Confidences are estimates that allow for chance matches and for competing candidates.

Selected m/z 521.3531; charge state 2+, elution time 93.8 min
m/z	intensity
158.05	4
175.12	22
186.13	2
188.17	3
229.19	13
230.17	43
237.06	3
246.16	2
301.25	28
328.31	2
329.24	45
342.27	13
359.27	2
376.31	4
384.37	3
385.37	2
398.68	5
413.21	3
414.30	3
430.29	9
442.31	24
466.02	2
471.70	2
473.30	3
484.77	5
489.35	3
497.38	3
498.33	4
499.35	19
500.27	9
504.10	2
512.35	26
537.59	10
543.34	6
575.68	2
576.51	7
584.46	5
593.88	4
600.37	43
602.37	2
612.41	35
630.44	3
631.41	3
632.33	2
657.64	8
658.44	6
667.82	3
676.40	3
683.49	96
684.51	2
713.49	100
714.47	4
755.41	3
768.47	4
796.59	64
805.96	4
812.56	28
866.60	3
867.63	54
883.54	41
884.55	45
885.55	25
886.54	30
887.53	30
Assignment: [TMT6plex]-VLGIAIAR
ID confidence: firm, 99%
Formula: C45[13C]4H89N12[15N]O11
Monoisotopic mass: 1040.6909 Da
Error: +0.7 ppm
Share of listed intensity explained: 64%
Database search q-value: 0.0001
Protein match: Guanine nucleotide exchange factor VAV3 (VAV3, Q9UKW4)
Species: Homo sapiens
Precursor neutral mass: 1040.692 Da
Stretches of unproven order: none
Labelled peaks:
m/z 175.12: y1 +R
m/z 246.16: y2 +A
m/z 359.27: y3 +I
m/z 430.29: y4 +A
m/z 543.34: y5 +I
m/z 600.37: y6 +G
m/z 713.49: y7 +L
m/z 329.24: b1 +[TMT6plex]-V
m/z 442.31: b2 +L
m/z 499.35: b3 +G
m/z 612.41: b4 +I
m/z 683.49: b5 +A
m/z 796.59: b6 +I
m/z 867.63: b7 +A
m/z 158.05: y1-NH3
m/z 229.19: y2-NH3
m/z 342.27: y3-NH3
m/z 413.21: y4-NH3
m/z 301.25: a1
m/z 414.30: a2
m/z 584.46: a4
m/z 512.35: precursor-H2O²⁺
m/z 500.27: b3 isotope
m/z 684.51: b5 isotope
m/z 714.47: y7 isotope

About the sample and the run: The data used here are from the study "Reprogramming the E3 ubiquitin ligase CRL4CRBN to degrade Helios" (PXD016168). Sample: Homo sapiens. Recorded for this sample: run type: fraction series; strain: Jurkat; material: cells; health: T-cell acute lymphoblastic leukemia cell line; time: 4 hours; tmt channels: vehicle (DMSO) x3, ALV1 1 µM, ALV2 1 µM; fraction: 6. The peptides result from digestion with trypsin. The instrument in this experiment was Orbitrap Fusion Lumos; ions were fragmented by CID. MS2 resolution: low (0.5 m/z tolerance).